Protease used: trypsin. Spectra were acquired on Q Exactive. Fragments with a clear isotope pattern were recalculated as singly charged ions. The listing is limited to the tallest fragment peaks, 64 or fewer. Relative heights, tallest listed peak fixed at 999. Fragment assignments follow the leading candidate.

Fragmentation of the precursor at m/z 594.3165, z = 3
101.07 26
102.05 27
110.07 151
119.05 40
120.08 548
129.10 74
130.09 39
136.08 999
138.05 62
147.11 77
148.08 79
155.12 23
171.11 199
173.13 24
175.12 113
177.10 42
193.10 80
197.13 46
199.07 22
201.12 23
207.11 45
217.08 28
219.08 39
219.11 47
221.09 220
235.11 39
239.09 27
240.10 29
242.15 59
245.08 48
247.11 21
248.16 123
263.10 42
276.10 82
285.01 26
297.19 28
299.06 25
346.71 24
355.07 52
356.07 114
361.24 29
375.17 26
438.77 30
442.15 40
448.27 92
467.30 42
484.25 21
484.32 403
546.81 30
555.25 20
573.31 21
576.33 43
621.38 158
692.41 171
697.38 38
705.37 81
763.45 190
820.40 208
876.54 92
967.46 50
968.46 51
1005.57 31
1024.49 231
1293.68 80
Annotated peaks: 484.32 y_4, 171.11 b_2, 763.45 y_7, 692.41 y_6, 621.38 y_5, 110.07 immonium H, 175.12 y_1, 876.54 y_8, 276.10 internal GAM(ox), 1293.68 y_12, 242.15 b_3, 467.30 y_4-NH3, 1005.57 y_9, 438.77 y_8 2+, 546.81 y_10 2+, 102.05 immonium E, 375.17 internal GAM(ox)V, 346.71 y_6 2+
First choice: IGAM(ox)VSNSELAAHPVIR
Confidence: very high, 99%
Chemical formula: C76H129N23O24S
Monoisotopic mass: 1779.9302 Da
Precursor mass error: -1.4 ppm
Bond coverage: 11 of 16
Neutral mass: 1779.928 Da